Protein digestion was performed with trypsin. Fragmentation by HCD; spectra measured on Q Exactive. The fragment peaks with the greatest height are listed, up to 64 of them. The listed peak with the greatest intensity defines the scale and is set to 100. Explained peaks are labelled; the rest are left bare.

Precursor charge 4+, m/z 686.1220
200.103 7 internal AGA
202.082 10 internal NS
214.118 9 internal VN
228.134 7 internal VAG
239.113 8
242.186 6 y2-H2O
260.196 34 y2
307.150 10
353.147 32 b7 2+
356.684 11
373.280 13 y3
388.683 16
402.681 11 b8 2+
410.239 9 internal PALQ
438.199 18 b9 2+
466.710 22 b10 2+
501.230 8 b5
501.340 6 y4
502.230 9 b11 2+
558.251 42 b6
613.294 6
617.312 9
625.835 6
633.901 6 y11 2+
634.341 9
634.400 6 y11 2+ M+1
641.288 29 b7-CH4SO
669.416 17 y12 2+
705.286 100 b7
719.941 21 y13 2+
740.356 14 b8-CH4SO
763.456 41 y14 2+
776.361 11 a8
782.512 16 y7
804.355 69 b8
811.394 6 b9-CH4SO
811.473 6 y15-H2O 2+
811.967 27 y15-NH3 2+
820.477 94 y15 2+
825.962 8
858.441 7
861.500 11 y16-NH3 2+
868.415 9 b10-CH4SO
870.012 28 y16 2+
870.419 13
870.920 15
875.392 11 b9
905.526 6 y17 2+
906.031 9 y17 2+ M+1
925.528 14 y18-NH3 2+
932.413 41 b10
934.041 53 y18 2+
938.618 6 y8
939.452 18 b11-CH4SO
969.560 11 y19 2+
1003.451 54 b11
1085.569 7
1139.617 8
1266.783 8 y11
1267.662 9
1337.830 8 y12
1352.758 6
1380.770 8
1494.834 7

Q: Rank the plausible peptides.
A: KGEADGM[Oxidation]VAGAVNSTANTLRPALQILK
Posterior probability: 99%

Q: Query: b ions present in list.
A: b5, b6, b7, b8, b9, b10 and b11.